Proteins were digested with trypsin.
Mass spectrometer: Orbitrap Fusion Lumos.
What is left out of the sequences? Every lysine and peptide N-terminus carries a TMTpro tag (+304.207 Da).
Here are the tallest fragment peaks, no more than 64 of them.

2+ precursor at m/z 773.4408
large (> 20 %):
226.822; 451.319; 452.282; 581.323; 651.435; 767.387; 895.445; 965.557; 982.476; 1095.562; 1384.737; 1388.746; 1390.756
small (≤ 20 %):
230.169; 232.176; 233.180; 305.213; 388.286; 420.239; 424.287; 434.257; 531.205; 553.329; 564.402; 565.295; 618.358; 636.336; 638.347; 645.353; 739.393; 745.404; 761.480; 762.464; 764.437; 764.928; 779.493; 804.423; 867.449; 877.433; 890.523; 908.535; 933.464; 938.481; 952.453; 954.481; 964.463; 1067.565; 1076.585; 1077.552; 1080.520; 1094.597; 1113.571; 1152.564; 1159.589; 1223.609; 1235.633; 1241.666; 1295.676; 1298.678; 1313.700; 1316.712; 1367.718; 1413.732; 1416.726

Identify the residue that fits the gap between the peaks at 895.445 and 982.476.
Peak-to-peak difference 87.031; matches serine (S), residue mass 87.032.

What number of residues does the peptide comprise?
Its length is 8 residues.

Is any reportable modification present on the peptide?
Modifications to report: none.

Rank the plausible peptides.
FEGEQSLK, 99%

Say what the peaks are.
ion	m/z
tag ion	305.213
a1	424.287
y1	451.319
b1	452.282
a2	553.329
y2	564.402
b2	581.323
b3	638.347
y3	651.435
a4	739.393
y4-H2O	761.480
y4-NH3	762.464
p-H2O^2	764.437
p-NH3^2	764.928
b4	767.387
y4	779.493
a5	867.449
b5-H2O	877.433
y5-H2O	890.523
b5	895.445
y5	908.535
a6	954.481
b6-H2O	964.463
y6	965.557
b6	982.476
a7	1067.565
y7-H2O	1076.585
b7-H2O	1077.552
y7	1094.597
b7	1095.562

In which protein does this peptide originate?
D-alanine--D-alanine ligase (ddl, Q6MQ94), residues 353 to 360.

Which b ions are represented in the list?
b1, b2, b3, b4, b5, b6 and b7.